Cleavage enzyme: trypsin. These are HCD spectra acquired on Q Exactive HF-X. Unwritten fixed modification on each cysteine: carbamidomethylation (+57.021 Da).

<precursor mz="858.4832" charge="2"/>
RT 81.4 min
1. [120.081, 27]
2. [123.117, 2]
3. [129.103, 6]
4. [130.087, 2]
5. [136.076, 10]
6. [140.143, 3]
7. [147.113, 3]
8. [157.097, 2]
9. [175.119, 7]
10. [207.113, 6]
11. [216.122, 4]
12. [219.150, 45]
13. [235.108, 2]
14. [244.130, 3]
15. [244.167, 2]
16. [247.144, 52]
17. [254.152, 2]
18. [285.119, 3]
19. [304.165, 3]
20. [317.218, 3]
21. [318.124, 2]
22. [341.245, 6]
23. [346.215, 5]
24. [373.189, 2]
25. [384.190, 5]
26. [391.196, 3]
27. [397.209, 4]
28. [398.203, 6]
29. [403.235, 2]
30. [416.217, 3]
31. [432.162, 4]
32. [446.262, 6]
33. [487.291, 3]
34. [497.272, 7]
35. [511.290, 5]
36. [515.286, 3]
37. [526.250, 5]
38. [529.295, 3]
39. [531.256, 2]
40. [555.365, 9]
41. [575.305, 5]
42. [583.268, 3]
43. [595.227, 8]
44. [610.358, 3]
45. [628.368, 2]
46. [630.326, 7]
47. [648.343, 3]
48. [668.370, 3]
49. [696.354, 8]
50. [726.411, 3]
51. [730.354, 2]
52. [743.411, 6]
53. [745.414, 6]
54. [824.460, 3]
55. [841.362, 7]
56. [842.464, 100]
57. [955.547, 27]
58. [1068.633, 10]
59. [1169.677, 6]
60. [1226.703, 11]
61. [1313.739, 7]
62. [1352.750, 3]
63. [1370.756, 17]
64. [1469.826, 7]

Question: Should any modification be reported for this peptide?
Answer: No, there is none to report.

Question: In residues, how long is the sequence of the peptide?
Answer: 17 amino acid residues.

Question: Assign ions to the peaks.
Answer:
147.113  y1
317.218  y3
446.262  y4
575.305  y5
745.414  y7
842.464  y8
955.547  y9
1068.633  y10
1169.677  y11
1226.703  y12
1313.739  y13
1370.756  y14
1469.826  y15
247.144  b2
346.215  b3
403.235  b4
648.343  b7
129.103  y1-18
130.087  y1-17
824.460  y8-18
1352.750  y14-18
726.411  y15-18^2
630.326  b7-18
743.411  b8-18
219.150  a2
157.097  internal VG
244.130  internal VGS
397.209  internal PGLE
526.250  internal PGLEE
120.081  imm(F)

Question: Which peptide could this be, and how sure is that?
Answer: FVVGSGTIIPGLEEGIK, high